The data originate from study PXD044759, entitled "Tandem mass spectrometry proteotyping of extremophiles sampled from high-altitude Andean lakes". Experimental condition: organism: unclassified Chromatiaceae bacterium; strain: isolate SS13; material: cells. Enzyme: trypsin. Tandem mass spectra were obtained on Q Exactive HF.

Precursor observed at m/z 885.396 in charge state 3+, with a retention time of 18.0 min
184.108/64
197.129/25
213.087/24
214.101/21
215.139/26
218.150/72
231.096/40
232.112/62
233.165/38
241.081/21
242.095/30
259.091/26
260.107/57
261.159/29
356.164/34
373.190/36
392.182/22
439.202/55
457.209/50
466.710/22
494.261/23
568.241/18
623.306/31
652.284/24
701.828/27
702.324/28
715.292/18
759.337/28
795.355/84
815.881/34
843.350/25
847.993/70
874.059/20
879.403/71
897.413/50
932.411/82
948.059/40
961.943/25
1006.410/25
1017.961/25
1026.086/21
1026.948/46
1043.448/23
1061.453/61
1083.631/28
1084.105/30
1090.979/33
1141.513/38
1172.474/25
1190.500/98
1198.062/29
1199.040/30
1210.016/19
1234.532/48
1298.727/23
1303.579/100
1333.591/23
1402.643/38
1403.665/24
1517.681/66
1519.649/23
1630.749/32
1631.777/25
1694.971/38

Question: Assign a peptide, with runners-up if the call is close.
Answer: QMLTEEEYLDVLEEHGDEFEAK
P(correct): 99%
Also possible: n/a

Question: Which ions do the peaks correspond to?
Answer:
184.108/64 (n/a)
197.129/25 (internal LT-H2O)
213.087/24 (internal TE-H2O)
214.101/21 (n/a)
215.139/26 (internal LT)
218.150/72 (y2)
231.096/40 (internal TE)
232.112/62 (a2)
233.165/38 (n/a)
241.081/21 (internal EE-H2O)
242.095/30 (b2-H2O)
259.091/26 (internal EE)
260.107/57 (b2)
261.159/29 (n/a)
356.164/34 (b3-NH3)
373.190/36 (b3)
392.182/22 (internal YLD)
439.202/55 (n/a)
457.209/50 (b4-NH3)
466.710/22 (y8 2+)
494.261/23 (y4)
568.241/18 (n/a)
623.306/31 (y5)
652.284/24 (y11 2+)
701.828/27 (y12 2+)
702.324/28 (y12 2+ 13C)
715.292/18 (b6-NH3)
759.337/28 (y13 2+)
795.355/84 (y7)
815.881/34 (y14 2+)
843.350/25 (b7-H2O)
847.993/70 (n/a)
874.059/20 (n/a)
879.403/71 (precursor-H2O 3+)
897.413/50 (y15 2+)
932.411/82 (y8)
948.059/40 (n/a)
961.943/25 (y16 2+)
1006.410/25 (b8-H2O)
1017.961/25 (y17-NH3 2+)
1026.086/21 (n/a)
1026.948/46 (n/a)
1043.448/23 (y9-H2O)
1061.453/61 (y9)
1083.631/28 (n/a)
1084.105/30 (n/a)
1090.979/33 (y18 2+)
1141.513/38 (y19 2+)
1172.474/25 (y10-H2O)
1190.500/98 (y10)
1198.062/29 (y20 2+)
1199.040/30 (n/a)
1210.016/19 (b20-H2O 2+)
1234.532/48 (b10-H2O)
1298.727/23 (n/a)
1303.579/100 (y11)
1333.591/23 (b11-H2O)
1402.643/38 (y12)
1403.665/24 (n/a)
1517.681/66 (y13)
1519.649/23 (n/a)
1630.749/32 (y14)
1631.777/25 (n/a)
1694.971/38 (n/a)

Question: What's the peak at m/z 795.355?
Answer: The ion y7 accounts for m/z 795.355: the last 7 residues (GDEFEAK), charge 1+.

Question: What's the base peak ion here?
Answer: m/z: 1303.579 | Ion: y11 | Description: the last 11 residues (LEEHGDEFEAK), charge 1+